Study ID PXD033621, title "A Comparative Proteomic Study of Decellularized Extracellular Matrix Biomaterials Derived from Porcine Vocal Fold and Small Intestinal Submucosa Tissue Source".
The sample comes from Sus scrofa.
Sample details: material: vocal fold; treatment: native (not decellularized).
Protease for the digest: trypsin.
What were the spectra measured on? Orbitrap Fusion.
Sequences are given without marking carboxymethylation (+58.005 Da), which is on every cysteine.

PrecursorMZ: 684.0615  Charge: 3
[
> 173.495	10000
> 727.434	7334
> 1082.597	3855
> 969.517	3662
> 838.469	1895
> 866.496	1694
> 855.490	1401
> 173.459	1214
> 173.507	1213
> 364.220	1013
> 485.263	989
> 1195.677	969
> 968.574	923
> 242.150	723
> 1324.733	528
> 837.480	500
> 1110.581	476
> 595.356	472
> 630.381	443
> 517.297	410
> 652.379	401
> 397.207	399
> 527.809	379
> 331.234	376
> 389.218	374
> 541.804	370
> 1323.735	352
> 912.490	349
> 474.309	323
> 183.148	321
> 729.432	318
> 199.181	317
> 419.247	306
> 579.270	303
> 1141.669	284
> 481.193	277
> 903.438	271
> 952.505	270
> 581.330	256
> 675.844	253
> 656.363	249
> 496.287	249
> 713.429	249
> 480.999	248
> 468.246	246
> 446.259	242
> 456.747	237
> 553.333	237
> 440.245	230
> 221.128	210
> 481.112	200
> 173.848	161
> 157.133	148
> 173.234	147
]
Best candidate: KGPNVVGPYGLLQPIADALK
Estimated probability: 99%
Next best: none in contention
Chemical formula: C95H156N24O26
Precursor error: +0.2 ppm
Explained intensity: 59%
Backbone bonds with an ion: 12 of 19
Neutral mass: 2049.163 Da
Order taken from the database: K1-V5, P8-Y9, A18-K20
Peak assignments:
  242.150 internal LQ
  331.234 y3
  364.220 y7(2+)
  397.207 internal PIAD
  419.247 y8-18(2+)
  446.259 y4
  456.747 b9(2+)
  468.246 internal PIADA
  485.263 b10(2+)
  496.287 b5
  517.297 y5
  541.804 b11(2+)
  581.330 internal PIADAL
  595.356 b6
  630.381 y6
  652.379 b7
  727.434 y7
  837.480 y8-18
  838.469 y8-17
  855.490 y8
  912.490 b9
  968.574 y9
  969.517 b10
  1082.597 b11
  1195.677 b12
  1323.735 b13
  1324.733 b13 13C